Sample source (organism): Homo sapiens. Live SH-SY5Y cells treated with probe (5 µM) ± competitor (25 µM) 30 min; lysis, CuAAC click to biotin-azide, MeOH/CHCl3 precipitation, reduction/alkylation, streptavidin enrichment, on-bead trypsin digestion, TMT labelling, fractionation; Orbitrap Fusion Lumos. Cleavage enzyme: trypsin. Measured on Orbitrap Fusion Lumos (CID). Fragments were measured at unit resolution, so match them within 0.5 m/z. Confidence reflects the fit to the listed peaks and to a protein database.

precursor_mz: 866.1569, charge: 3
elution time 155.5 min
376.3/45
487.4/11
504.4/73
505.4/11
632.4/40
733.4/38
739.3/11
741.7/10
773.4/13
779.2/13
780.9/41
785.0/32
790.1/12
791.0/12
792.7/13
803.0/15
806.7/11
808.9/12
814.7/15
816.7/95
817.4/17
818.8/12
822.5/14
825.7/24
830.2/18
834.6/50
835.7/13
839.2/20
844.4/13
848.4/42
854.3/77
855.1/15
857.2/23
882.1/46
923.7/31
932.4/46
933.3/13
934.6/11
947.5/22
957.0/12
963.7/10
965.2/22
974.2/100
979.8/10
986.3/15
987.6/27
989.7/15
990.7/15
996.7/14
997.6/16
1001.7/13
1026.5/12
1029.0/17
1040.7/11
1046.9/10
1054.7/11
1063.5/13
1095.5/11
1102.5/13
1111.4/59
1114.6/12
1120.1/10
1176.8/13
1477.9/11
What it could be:
- IILGGFSQGGALSLYTALTTQQK(tmt), probability 90%
Mods: a TMT 6/10/11-plex tag on K23; Theoretical neutral mass: 2595.4475 Da; Mass error: +0.5 ppm; Intensity explained: 57%; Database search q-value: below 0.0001; Protein's organism: Homo sapiens; Order taken from the database: I1-L12, S13-Y15
Marked peaks: 376.3 (y1), 504.4 (y2), 632.4 (y3), 733.4 (y4), 834.6 (y5), 947.5 (y6), 1114.6 (b12), 1477.9 (b15), 739.3 (b15(2+)), 790.1 (b16(2+)), 882.1 (b18(2+)), 932.4 (b19(2+)), 1046.9 (b21(2+)), 1111.4 (b22(2+)), 487.4 (y2-NH3), 989.7 (y17-H2O(2+)), 1120.1 (y20-H2O(2+)), 1176.8 (y21-H2O(2+)), 780.9 (b16-H2O(2+)), 923.7 (b19-H2O(2+)), 974.2 (b20-H2O(2+)), 816.7 (b17-H2O(2+) or b8), 825.7 (b17(2+) or y13-NH3(2+)), 1001.7 (b11 or y7-NH3), 505.4 (y2 13C), 835.7 (y5 13C)